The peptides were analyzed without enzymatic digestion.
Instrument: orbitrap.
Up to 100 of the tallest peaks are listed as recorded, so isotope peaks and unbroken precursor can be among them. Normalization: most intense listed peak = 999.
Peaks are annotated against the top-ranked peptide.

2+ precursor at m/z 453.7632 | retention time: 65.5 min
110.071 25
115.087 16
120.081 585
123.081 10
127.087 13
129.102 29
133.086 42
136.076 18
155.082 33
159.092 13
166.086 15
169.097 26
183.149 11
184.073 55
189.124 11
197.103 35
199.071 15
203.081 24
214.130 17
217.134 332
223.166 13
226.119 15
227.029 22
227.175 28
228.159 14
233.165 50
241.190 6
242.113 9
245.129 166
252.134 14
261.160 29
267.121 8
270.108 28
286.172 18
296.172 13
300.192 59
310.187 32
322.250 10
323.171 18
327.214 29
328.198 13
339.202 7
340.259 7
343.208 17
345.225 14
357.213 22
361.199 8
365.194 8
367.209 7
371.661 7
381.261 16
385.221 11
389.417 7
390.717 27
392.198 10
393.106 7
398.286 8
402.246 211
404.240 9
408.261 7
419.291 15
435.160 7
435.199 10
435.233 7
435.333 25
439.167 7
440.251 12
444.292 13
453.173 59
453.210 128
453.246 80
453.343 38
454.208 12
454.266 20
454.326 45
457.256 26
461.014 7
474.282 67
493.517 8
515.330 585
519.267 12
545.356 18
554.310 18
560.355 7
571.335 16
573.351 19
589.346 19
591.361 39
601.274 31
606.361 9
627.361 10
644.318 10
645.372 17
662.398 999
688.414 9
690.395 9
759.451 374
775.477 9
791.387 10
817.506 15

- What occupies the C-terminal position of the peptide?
  Alanine [A].

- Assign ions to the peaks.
  F immonium = 120.08, y2 = 189.12, internal GR = 214.13, a2 = 217.13, internal FL-CO = 233.17, b2 = 245.13, internal FL = 261.16, y3-H2O = 327.21, y3-NH3 = 328.20, y3 = 345.23, y4-NH3 = 385.22, b3 = 392.20, y4 = 402.25, internal FLGR = 474.28, y5 = 515.33, internal PFLGR = 571.34, y6-NH3 = 645.37, y6 = 662.40, y7 = 759.45

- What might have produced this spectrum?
  1. FPFLGRVA (0.99)

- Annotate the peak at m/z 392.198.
  m/z 392.198 is identified as b3, representing the first 3 residues (FPF), charge 1+.